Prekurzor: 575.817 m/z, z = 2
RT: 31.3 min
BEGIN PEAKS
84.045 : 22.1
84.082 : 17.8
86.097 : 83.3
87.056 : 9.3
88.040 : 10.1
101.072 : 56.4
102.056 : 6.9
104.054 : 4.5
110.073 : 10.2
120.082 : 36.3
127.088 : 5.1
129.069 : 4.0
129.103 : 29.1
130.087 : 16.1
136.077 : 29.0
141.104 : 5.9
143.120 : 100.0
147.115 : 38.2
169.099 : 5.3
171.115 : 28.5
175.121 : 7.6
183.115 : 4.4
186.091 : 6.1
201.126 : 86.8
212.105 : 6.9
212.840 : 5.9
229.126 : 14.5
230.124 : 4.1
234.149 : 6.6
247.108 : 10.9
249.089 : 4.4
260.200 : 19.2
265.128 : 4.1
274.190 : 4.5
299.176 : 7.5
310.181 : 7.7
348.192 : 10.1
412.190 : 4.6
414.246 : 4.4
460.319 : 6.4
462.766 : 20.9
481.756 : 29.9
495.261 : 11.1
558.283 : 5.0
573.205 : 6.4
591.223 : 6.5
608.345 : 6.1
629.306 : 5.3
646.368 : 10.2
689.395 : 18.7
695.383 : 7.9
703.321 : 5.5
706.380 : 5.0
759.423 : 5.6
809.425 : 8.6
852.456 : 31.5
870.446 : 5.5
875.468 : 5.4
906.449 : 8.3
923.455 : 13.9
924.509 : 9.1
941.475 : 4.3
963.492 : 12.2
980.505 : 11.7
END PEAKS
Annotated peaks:
147.115	y1 +K
260.200	y2 +L
460.319	y4 +SI
689.395	y6 +DN
852.456	y7 +Y
171.115	b2 +GI
299.176	b3 +Q
129.103	y1-18
130.087	y1-17
963.492	y8-17
481.756	y8-18^2
143.120	a2
183.115	internal SI-18
201.126	internal SI
84.045	Imm-Q-17
84.082	Imm-K-17
86.097	Imm-L/I
87.056	Imm-N
88.040	Imm-D
101.072	Imm-Q
136.077	Imm-Y
Proposed peptides: {"GIQYDNSILK": "99%"}
Modifications: none; Elemental formula: C51H83N13O17; Calculated monoisotopic mass: 1149.6030 Da; Share of listed intensity explained: 66%; Backbone bonds with an ion: 6 of 9; Protein: Isoform 4 of Inhibitor of nuclear factor kappa-B kinase-interacting protein (IKBIP, Q70UQ0-4); Organism: Homo sapiens

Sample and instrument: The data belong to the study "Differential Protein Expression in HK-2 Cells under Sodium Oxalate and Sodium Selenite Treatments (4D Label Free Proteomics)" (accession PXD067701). Sample source (organism): Homo sapiens. Sample details: strain: HK-2; material: cells. Proteins were subjected to digestion with trypsin. Instrument: Q Exactive (fragmentation by HCD).